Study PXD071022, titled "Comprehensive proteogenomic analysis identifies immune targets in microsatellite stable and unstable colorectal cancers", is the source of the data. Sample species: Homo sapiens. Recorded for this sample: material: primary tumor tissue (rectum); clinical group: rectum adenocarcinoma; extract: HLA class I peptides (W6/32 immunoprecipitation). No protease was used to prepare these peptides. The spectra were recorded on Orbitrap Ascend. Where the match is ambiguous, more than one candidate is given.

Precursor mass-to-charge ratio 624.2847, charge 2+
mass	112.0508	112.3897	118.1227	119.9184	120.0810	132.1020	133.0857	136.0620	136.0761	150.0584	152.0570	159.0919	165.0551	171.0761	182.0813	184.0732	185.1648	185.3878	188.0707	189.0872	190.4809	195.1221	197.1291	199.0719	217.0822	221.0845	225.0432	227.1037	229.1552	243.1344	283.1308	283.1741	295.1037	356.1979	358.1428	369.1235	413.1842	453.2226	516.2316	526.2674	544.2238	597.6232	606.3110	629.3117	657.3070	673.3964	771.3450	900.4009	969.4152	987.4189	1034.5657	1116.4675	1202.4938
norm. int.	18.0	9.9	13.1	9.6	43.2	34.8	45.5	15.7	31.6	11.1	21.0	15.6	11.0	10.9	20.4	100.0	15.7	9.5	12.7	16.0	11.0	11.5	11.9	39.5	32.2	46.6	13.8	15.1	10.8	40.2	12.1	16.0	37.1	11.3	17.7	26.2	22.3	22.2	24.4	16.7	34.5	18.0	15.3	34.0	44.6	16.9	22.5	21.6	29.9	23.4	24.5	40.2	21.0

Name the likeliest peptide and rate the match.
* MPEWIGGESEL (98%)

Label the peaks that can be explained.
132.1020: y1
159.0919: imm W
243.1344: y2-18
358.1428: b3
413.1842: int. PEW
516.2316: y5-18
526.2674: int. PEWI
544.2238: b4
629.3117: a5
657.3070: b5
771.3450: b7
900.4009: b8
969.4152: b9-18
987.4189: b9
1116.4675: b10

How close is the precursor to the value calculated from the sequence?
With a calculated m/z of 624.2843, the error comes to +0.7 ppm.

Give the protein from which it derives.
Josephin-1 (JOSD1, Q15040), residues 159 to 169.

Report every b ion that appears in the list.
b3, b4, b5, b7, b8, b9 and b10.

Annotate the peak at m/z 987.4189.
The peak at m/z 987.4189 comes from b9, that is, the first 9 residues (MPEWIGGES), charge 1+.